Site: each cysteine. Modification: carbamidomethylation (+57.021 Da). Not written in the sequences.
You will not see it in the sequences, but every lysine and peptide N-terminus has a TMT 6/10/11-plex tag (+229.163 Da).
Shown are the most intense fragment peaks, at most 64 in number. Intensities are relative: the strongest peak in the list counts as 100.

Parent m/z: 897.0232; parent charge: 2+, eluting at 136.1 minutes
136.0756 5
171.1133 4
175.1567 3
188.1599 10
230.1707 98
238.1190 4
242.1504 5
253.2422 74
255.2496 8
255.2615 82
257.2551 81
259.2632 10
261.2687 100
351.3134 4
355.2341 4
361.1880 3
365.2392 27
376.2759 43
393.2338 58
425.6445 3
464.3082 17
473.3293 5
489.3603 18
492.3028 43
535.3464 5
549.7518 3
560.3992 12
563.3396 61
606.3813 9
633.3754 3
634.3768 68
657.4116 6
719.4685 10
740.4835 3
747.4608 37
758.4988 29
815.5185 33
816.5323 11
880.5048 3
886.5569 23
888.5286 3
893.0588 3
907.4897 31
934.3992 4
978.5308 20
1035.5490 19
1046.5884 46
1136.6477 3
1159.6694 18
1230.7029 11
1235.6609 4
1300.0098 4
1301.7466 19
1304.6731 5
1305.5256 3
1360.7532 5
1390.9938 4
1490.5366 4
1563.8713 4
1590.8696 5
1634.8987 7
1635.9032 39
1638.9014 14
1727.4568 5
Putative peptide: YVAAICAGPTALK
Assignment confidence: 0.99
Could also be: none found
Modifications: only the fixed ones; Formula: C76[13C]8H139N17[15N]2O21S; Theoretical neutral mass: 1792.0323 Da; Error: -0.2 ppm; Share of listed intensity explained: 59%; Bond coverage: 11 of 12; Protein: Protein DJ-1 (MGAL_10B078820, A0A8B6HEF8); Order taken from the database: P9-T10
Ions assigned: 136.0756 = Imm-Y, 171.1133 = VA internal, 230.1707 = intact tag, 242.1504 = VAA internal, 355.2341 = VAAI internal, 365.2392 = a(1), 376.2759 = y(1), 393.2338 = b(1), 464.3082 = a(2), 489.3603 = y(2), 492.3028 = b(2), 535.3464 = a(3), 560.3992 = y(3), 563.3396 = b(3), 606.3813 = a(4), 634.3768 = b(4), 719.4685 = a(5), 740.4835 = y(5)-H2O, 747.4608 = b(5), 758.4988 = y(5), 815.5185 = y(6), 886.5569 = y(7), 907.4897 = b(6), 978.5308 = b(7), 1035.5490 = b(8), 1046.5884 = y(8), 1159.6694 = y(9), 1230.7029 = y(10), 1301.7466 = y(11)

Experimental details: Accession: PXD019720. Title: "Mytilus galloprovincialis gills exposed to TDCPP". Sampled organism(s): Mytilus galloprovincialis. Experimental condition: run type: fraction series; material: gills; mixed conditions: control, solvent control (acetone) and TDCPP 10 µg/L at 7 and 28 days; extract: high pH reversed-phase peptide fraction; fraction: fraction 7. Protein digestion was performed with trypsin. Source instrument: LTQ Orbitrap Elite.